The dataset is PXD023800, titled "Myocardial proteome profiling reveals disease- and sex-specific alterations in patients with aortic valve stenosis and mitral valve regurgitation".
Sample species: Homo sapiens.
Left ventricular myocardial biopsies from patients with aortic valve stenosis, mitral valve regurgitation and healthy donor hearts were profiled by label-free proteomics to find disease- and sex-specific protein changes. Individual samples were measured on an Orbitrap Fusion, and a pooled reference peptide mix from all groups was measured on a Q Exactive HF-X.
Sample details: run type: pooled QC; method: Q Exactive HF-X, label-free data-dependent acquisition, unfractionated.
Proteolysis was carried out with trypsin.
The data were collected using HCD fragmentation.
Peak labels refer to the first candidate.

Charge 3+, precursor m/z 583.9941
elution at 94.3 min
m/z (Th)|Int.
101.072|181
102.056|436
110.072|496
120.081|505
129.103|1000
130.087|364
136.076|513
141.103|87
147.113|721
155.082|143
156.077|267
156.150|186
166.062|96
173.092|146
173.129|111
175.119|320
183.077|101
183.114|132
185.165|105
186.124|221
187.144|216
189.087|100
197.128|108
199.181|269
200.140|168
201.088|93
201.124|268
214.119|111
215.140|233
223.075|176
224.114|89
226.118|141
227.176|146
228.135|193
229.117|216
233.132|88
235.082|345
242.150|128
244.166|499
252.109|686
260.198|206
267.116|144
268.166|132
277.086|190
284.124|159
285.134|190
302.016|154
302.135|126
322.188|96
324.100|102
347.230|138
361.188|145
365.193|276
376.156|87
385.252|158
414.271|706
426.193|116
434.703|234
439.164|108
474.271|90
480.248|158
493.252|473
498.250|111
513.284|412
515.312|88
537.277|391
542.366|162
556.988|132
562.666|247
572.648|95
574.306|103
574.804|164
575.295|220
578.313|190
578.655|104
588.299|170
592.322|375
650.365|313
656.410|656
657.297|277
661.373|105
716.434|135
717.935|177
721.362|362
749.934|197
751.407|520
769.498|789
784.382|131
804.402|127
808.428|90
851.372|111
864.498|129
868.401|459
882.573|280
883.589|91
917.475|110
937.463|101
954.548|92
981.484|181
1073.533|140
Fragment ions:
* 147.113 = y1 +K
* 260.198 = y2 +L
* 414.271 = y4 +PG
* 542.366 = y5 +K
* 656.410 = y6 +N
* 769.498 = y7 +L
* 385.252 = y7++
* 882.573 = y8 +I
* 515.312 = y9++ +M[Oxidation]
* 749.934 = y13++
* 252.109 = b2 +NH
* 365.193 = b3 +L
* 493.252 = b4 +Q
* 592.322 = b5 +V
* 721.362 = b6 +E
* 361.188 = b6++
* 868.401 = b7 +M[Oxidation]
* 434.703 = b7++
* 981.484 = b8 +I
* 129.103 = y1-H2O
* 130.087 = y1-NH3
* 717.935 = y13-CH4SO++
* 235.082 = b2-NH3
* 574.306 = b5-H2O
* 575.295 = b5-NH3
* 804.402 = b7-CH4SO
* 851.372 = b7-NH3
* 426.193 = b7-NH3++
* 224.114 = a2
* 562.666 = p-CH4SO+++
* 578.313 = p-NH3+++
* 268.166 = int(PGL)
* 376.156 = int(VEM[Oxidation])
* 101.072 = Imm-Q
* 102.056 = Imm-E
* 110.072 = Imm-H
Peptide: NHLQVEM[Oxidation]ILNKPGLK
Est. probability: 0.99
Modified residues: oxidation on M7
Calculated monoisotopic mass: 1748.9607 Da
Mass error: -0.1 ppm
Share of listed intensity explained: 50%
Bond coverage: 12 of 14
Protein: Aldo-keto reductase family 1 member B1 (AKR1B1, P15121)
Protein positions: 163-177
Organism: Homo sapiens
Residues the ladder does not order: N1-H2, P12-G13